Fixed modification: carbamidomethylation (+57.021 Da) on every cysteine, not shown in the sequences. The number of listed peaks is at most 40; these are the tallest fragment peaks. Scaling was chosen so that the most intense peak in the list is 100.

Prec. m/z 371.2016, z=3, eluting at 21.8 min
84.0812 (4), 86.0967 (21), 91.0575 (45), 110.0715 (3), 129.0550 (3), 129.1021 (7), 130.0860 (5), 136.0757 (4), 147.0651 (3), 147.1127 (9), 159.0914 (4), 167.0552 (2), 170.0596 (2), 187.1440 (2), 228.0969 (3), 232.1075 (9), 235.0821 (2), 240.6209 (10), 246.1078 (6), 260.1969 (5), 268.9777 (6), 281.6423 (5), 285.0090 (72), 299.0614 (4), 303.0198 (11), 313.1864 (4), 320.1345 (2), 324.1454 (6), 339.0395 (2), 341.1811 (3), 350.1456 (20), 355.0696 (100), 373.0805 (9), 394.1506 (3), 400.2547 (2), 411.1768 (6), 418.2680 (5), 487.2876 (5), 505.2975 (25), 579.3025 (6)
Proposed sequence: WHSPVSGTIK
Estimated probability: 99%
Mods: none
Elemental formula: C51H78N14O14
Calculated monoisotopic mass: 1110.5822 Da
Precursor error: +0.7 ppm
Cleavages seen: 6 of 9
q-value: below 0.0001
Protein: L-tryptophan decarboxylase PsiD-like domain-containing protein (SMACR_08720, A0A8S8ZF21)
Location: 329-338
Taxon: Sordaria macrospora
Measured neutral mass: 1110.583 Da
Order not fixed by the main ion series: W1-H2, P4-V5, G7-T8
Annotation: imm. K-NH3 = 84.0812, imm. L/I = 86.0967, imm. H = 110.0715, y1-H2O = 129.1021, y1-NH3 = 130.0860, y1 = 147.1127, imm. W = 159.0914, SGT-H2O internal = 228.0969, SGT internal = 246.1078, y2 = 260.1969, b2 = 324.1454, PVSG internal = 341.1811, y4-H2O = 400.2547, b3 = 411.1768, y4 = 418.2680, y5-H2O = 487.2876, y5 = 505.2975

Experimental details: The sample is from Sordaria macrospora. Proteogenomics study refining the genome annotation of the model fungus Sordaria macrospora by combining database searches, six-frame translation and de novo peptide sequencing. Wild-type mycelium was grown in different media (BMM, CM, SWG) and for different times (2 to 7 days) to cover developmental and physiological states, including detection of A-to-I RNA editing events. Conditions of this sample: strain: R19027 (wild type); genotype: wild type; genome: PRJNA391581; material: mycelium; time: 7 days; medium: BMM liquid medium; method: trypsin digestion, pH 8. The peptides result from digestion with trypsin.